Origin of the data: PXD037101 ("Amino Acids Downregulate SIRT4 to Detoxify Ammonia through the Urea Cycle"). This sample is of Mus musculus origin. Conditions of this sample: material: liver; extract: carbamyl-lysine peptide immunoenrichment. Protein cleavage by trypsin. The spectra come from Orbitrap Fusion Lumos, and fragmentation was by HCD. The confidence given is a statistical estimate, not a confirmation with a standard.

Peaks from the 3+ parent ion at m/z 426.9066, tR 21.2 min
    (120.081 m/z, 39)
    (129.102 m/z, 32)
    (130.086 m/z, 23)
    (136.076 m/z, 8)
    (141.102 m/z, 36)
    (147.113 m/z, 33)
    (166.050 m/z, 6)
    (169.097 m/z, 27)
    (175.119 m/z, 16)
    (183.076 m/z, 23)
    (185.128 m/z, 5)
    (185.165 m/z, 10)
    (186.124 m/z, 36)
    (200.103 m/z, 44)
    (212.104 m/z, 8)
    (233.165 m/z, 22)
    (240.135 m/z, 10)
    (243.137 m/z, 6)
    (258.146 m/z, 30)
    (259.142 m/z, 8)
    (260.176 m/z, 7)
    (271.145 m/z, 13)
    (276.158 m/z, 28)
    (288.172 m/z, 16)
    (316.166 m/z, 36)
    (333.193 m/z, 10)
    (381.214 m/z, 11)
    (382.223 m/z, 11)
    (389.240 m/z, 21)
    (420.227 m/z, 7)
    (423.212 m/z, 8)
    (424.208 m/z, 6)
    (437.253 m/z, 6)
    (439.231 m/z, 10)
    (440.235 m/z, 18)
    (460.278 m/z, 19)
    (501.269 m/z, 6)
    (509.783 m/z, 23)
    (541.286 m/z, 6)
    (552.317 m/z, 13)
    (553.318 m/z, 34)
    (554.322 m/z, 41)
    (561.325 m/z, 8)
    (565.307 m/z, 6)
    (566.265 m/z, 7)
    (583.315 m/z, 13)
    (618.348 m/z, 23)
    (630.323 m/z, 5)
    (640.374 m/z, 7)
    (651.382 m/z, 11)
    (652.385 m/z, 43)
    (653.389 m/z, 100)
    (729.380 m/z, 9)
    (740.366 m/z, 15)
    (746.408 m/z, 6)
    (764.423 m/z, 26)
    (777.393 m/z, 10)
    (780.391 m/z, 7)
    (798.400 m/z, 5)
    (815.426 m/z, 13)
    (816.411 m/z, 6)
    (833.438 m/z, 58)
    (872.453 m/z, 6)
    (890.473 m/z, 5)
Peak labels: y1 +K at 147.113, y2 +E at 276.158, y3 +L at 389.240, y4 +A at 460.278, y5 +T at 561.325, y6 +G at 618.348, y7 +Q at 746.408, y8 +S at 833.438, y9++ +K(cam) at 509.783, y10++ +F at 583.315, b8 at 890.473, y1-H2O at 129.102, y1-NH3 at 130.086, y2-H2O at 258.146, y7-NH3 at 729.380, y8-H2O at 815.426, y8-NH3 at 816.411, y9-NH3++ at 501.269, a2 at 233.165, internal FK(cam)S at 420.227, Imm-F at 120.081
Proposed peptide: IFK(cam)SQGTALEK
Conf.: fairly high
Precursor mass error: +0.0 ppm; Backbone bonds with an ion: 10 of 10; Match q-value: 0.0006; Neutral mass: 1277.698 Da